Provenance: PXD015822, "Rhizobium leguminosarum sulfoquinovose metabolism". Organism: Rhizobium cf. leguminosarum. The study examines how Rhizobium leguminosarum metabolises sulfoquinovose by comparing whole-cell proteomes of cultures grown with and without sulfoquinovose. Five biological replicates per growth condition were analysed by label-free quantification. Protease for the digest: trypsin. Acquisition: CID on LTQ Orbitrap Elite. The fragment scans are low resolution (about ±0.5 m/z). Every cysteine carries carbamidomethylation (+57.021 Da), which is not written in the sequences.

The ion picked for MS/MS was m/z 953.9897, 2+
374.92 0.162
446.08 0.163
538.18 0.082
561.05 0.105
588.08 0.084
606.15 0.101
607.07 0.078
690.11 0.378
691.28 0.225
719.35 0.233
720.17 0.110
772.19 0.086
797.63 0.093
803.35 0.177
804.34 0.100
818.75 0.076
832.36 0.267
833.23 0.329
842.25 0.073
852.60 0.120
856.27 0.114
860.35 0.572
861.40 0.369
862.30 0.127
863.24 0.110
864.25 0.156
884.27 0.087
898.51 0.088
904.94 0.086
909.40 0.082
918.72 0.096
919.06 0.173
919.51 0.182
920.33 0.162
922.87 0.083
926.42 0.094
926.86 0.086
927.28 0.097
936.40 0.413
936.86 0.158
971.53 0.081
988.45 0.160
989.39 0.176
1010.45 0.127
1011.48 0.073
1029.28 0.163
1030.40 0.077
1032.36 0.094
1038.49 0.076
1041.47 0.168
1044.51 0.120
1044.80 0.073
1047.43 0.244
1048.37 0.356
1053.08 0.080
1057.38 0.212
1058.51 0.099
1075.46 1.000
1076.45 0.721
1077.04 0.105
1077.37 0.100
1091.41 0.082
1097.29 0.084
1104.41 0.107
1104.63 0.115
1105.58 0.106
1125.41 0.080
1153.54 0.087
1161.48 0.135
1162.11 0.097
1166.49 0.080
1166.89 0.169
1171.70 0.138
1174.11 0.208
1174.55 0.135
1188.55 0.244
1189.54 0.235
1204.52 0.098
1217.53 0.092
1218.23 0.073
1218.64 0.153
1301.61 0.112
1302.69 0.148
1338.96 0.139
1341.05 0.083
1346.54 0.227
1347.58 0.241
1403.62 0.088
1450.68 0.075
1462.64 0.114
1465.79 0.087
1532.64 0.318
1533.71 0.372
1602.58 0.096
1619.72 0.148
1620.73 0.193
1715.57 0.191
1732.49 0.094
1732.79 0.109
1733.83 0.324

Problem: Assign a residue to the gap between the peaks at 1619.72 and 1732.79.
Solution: For a gap of 113.07, the match is leucine or isoleucine (L/I), with residue mass 113.08.

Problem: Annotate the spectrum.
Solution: y(4) (446.08), y(6) +ED (690.11), y(7) +L (803.35), y(8) +G (860.35), y(9) +Q (988.45), y(10) +S (1075.46), y(10)++ (538.18), y(11) +I (1188.55), y(12) +L (1301.61), b(5) (606.15), b(6) +L (719.35), b(7) +I (832.36), b(8) +S (919.51), b(9) +Q (1047.43), b(10) +G (1104.41), b(11) +L (1217.53), b(12) +E (1346.54), b(14) +DA (1532.64), b(15) +S (1619.72), b(16) +L (1732.79), y(8)-H2O (842.25), b(15)-NH3 (1602.58), b(6) iso1 (720.17), y(8) iso1 (861.40), y(10) iso1 (1076.45), b(12) iso1 (1347.58), b(14) iso1 (1533.71)

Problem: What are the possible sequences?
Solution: ALEEYLISQGLEDASLR
Probability: 99%

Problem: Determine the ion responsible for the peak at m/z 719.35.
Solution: Ion: b(6). m/z: 719.35. Corresponds to the first 6 residues (ALEEYL), charge 1+.

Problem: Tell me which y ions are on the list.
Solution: y4, y6, y7, y8, y9, y10, y11 and y12.